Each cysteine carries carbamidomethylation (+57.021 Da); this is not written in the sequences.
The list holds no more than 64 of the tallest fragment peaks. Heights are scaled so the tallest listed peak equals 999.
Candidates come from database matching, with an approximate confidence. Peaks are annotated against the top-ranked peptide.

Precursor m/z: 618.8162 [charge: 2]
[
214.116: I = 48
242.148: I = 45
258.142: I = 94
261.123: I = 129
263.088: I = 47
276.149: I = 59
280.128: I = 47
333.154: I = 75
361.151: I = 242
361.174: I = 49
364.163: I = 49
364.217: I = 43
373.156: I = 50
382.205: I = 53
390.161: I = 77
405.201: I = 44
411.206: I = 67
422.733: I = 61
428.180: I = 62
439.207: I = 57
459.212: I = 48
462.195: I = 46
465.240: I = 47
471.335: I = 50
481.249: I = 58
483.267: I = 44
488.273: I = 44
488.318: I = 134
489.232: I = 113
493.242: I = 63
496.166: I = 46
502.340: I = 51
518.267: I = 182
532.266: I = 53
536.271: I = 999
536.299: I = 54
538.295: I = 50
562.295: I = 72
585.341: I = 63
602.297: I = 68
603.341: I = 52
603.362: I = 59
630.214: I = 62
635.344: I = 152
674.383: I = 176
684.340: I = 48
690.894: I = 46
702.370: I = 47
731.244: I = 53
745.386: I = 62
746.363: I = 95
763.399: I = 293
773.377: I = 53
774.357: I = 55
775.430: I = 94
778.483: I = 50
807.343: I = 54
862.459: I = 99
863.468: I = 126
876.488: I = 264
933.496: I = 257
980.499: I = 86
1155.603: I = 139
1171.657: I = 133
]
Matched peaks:
488.318  y4
603.341  y5
674.383  y6
775.430  y7
862.459  y8
933.496  y9
462.195  b5
585.341  y5-H2O
422.733  y8-H2O++
Candidates, best first:
1. TAMASTADILSR [firm]
Chemical formula: C50H89N15O19S
Monoisotopic mass: 1235.6180 Da
Precursor mass error: -0.1 ppm
Bond coverage: 6 of 11
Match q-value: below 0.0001
From protein: Pof6 interactor protein 1 (sip1, O42998)
Residues: 405-416
Organism: Schizosaccharomyces pombe
Observed mass: 1235.618 Da

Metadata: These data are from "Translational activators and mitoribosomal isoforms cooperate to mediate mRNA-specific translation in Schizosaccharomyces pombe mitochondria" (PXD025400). The sample was taken from Schizosaccharomyces pombe 927. The sample: material: mitochondria; extract: anti-cMyc immunoprecipitate. The digesting enzyme was trypsin. Measured on timsTOF Pro.